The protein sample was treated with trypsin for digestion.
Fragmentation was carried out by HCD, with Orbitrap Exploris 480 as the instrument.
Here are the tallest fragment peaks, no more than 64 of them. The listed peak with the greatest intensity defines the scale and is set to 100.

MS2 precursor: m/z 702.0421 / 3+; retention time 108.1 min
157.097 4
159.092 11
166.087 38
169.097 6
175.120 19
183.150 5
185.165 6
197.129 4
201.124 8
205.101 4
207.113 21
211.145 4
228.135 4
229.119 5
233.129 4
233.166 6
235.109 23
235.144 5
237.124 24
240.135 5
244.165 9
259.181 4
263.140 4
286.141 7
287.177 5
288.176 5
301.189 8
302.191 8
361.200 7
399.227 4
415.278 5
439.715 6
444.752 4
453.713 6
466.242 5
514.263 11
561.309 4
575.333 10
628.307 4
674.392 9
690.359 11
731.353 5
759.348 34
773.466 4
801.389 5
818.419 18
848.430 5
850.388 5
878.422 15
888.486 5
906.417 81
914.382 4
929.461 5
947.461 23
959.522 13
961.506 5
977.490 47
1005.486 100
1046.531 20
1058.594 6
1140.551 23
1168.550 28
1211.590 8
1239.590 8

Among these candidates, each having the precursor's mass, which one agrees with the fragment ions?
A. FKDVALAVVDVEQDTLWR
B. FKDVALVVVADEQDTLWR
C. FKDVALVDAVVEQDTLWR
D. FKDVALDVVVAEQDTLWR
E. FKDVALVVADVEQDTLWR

Answer C: FKDVALVDAVVEQDTLWR.

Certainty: almost certain, 99%
Peak annotations: [(159.092, "imm(W)"), (175.120, "y1"), (237.124, "b4-17^2+"), (286.141, "int DVA"), (361.200, "y2"), (399.227, "int DVAL"), (444.752, "b8^2+"), (561.309, "b5"), (575.333, "y4"), (674.392, "b6"), (690.359, "y5"), (773.466, "b7"), (801.389, "y6-17"), (818.419, "y6"), (888.486, "b8"), (929.461, "y7-18"), (947.461, "y7"), (959.522, "b9"), (1046.531, "y8"), (1058.594, "b10")]